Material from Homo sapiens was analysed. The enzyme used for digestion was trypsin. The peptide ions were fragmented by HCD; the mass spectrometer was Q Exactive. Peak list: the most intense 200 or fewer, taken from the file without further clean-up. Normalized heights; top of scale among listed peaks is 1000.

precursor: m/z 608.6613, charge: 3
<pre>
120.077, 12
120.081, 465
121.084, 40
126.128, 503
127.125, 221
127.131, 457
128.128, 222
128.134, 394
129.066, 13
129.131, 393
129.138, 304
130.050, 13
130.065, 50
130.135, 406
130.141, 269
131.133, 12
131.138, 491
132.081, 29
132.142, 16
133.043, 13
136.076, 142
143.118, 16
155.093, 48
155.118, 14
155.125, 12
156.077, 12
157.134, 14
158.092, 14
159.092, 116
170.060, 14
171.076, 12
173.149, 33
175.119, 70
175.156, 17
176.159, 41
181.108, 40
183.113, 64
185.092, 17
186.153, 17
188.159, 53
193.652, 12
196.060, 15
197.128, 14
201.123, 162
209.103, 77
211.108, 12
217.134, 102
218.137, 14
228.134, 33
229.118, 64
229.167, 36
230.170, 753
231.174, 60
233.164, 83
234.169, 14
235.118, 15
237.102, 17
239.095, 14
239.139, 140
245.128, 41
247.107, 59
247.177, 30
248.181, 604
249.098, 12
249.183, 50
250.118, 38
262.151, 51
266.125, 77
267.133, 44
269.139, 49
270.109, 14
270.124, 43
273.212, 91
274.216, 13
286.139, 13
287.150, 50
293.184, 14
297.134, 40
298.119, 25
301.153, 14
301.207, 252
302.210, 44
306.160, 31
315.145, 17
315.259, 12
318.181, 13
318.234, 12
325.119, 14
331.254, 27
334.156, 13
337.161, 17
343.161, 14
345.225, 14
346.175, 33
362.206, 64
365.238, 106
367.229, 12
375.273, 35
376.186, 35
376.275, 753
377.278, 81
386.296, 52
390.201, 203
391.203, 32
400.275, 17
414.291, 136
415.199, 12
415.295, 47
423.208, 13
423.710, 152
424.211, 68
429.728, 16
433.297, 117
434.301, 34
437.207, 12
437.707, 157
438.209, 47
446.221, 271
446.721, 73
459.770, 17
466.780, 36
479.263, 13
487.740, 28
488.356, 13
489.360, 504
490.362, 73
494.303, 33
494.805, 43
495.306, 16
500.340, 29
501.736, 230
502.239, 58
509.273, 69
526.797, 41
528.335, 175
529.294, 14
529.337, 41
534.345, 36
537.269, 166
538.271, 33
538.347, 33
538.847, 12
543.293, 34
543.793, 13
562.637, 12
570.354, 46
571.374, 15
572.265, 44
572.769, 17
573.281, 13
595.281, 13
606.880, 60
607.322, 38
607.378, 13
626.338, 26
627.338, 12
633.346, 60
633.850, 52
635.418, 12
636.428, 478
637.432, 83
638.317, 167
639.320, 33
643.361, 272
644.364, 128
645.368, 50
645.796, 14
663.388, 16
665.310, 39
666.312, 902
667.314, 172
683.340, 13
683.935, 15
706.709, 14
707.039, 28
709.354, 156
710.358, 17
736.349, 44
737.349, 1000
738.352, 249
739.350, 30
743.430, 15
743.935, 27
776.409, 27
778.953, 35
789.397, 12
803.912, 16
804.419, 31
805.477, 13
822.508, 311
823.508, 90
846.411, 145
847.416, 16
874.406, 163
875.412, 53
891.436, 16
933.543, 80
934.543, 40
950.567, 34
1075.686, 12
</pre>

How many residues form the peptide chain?
Number of residues: 10.

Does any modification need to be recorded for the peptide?
Modified: yes (a TMT 6/10/11-plex tag on the N-terminus, carbamidomethylation on C1 and a TMT 6/10/11-plex tag on K10).

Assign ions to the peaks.
376.28 (y1); 489.36 (y2); 636.43 (y3); 822.51 (y4); 950.57 (y5); 390.20 (b1); 537.27 (b2); 666.31 (b3); 737.35 (b4); 874.41 (b5); 437.71 (b5++); 501.74 (b6++); 805.48 (y4-NH3); 933.54 (y5-NH3); 362.21 (a1); 509.27 (a2); 638.32 (a3); 709.35 (a4); 846.41 (a5); 181.11 (AH-CO internal); 209.10 (AH internal); 266.13 (HQ internal); 287.15 (QW-CO internal); 306.16 (WF-CO internal); 315.15 (QW internal); 334.16 (WF internal); 337.16 (AHQ internal); 120.08 (imm F); 133.04 (imm C(cam)); 159.09 (imm W); 230.17 (cleaved tag); 126.13 (tag reporter); 127.13 (tag reporter); 127.13 (tag reporter); 128.13 (tag reporter); 128.13 (tag reporter); 129.13 (tag reporter); 129.14 (tag reporter); 130.14 (tag reporter); 130.14 (tag reporter); 131.13 (tag reporter); 131.14 (tag reporter); 121.08 (imm F isotope); 132.14 (tag reporter isotope); 231.17 (cleaved tag isotope); 377.28 (y1 isotope); 391.20 (b1 isotope); 438.21 (b5++ isotope); 490.36 (y2 isotope); 502.24 (b6++ isotope); 538.27 (b2 isotope); 637.43 (y3 isotope); 639.32 (a3 isotope); 667.31 (b3 isotope); 710.36 (a4 isotope); 738.35 (b4 isotope); 739.35 (b4 2nd isotope); 823.51 (y4 isotope); 847.42 (a5 isotope); 875.41 (b5 isotope); 934.54 (y5-NH3 isotope)

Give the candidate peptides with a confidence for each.
1. [+229.1629]-C[+57.0215]FEAHQWFLK[+229.1629] - 99%

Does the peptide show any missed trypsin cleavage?
Missed cleavages: none.

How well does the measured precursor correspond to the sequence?
The computed m/z is 608.6604; the error is therefore +1.4 ppm.

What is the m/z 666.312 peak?
You are looking at b3 at m/z 666.312, which corresponds to the first 3 residues (CFE), charge 1+.